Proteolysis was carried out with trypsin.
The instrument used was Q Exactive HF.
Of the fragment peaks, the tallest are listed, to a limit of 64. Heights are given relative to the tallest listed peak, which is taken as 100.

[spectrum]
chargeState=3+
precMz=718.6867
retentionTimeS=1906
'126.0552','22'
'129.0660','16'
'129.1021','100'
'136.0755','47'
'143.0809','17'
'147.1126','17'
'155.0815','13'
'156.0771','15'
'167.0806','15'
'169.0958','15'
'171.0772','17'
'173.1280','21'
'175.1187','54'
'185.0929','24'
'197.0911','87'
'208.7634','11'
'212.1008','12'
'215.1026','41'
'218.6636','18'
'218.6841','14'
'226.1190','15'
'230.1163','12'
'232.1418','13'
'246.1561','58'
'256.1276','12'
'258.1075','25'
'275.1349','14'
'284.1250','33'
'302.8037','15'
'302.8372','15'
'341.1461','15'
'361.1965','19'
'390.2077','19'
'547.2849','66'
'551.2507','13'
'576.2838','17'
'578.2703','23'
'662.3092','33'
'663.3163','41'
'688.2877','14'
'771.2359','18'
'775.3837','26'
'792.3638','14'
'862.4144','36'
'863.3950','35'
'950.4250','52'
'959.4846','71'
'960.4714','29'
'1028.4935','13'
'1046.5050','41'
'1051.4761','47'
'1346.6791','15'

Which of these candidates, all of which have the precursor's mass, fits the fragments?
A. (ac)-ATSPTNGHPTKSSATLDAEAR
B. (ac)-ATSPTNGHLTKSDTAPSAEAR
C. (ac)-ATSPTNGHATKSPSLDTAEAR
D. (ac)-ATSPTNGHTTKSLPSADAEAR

(ac)-ATSPTNGHATKSPSLDTAEAR, option C. Count of matched b and y ions: 5 for A, 4 for B, 10 for C and 4 for D.

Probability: 0.99
Fragment assignments: y1 = 175.1187, b2-H2O = 197.0911, b2 = 215.1026, y2 = 246.1561, b3-H2O = 284.1250, y5 = 547.2849, PTNGHA internal = 578.2703, y6 = 662.3092, y7 = 775.3837, y8 = 862.4144, y9 = 959.4846, y10-H2O = 1028.4935, y10 = 1046.5050, y13 = 1346.6791
Likely interfering peptide: AGEQTSAESWGTGR/2 at m/z 718.82, with b2 = 129.0660, y2 = 232.1418, b3 = 258.1075, y4 = 390.2077, y5 = 576.2838, y6 = 663.3163, y7 = 792.3638, y8 = 863.3950, y9 = 950.4250, y10 = 1051.4761